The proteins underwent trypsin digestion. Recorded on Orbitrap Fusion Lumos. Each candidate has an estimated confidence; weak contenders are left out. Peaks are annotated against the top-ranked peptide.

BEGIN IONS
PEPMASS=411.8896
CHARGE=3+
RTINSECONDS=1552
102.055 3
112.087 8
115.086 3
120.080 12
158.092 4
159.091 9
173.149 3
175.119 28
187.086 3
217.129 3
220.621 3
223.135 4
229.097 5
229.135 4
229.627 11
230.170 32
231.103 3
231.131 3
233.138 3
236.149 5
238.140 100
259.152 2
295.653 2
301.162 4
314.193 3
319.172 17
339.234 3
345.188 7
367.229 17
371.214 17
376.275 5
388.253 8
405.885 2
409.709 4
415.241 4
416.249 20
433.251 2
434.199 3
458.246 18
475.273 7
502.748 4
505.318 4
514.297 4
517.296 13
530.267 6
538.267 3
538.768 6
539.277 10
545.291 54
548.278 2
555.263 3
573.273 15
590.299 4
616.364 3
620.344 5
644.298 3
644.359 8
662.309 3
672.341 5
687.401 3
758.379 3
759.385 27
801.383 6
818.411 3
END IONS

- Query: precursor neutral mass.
  In daltons, 1232.647, from (m/z − 1.00728) × 3.

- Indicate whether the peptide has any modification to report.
  Yes. To be listed: a TMT 6/10/11-plex tag on the N-terminus.

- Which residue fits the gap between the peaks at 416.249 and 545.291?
  The gap comes to 129.042. The residue that fits is glutamate (E), residue mass 129.043.

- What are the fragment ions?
  238.14 is y_4^2; 545.29 is b_2; 230.17 is intact tag; 175.12 is y_1; 759.39 is b_4; 416.25 is b_1; 458.25 is y_4-NH3; 371.21 is y_3-NH3; 573.27 is y_5-NH3; 517.30 is a_2; 229.63 is y_4-NH3^2; 159.09 is immonium W; 112.09 is immonium R-NH3; 644.36 is b_3; 388.25 is a_1; 345.19 is y_6^2; 475.27 is y_4; 801.38 is y_7-NH3; 672.34 is y_6-NH3; 409.71 is y_7^2; 229.14 is y_4-H2O^2; 590.30 is y_5; 301.16 is SGR internal; 158.09 is y_1-NH3; 616.36 is a_3; 102.06 is immonium E; 818.41 is y_7; 314.19 is y_2-NH3; 295.65 is y_5^2; 405.89 is parent-H2O^3

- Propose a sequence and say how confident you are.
  (tmt)-WEVDSGRR, almost certain

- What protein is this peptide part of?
  Medium-chain specific acyl-CoA dehydrogenase, mitochondrial (ALDH1A3, A0ABI7Y1A1), residues 402 to 409.

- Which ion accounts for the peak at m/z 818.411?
  The ion at m/z 818.411 is y_7, corresponding to the last 7 residues (EVDSGRR), charge 1+.

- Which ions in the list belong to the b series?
  b1, b2, b3 and b4.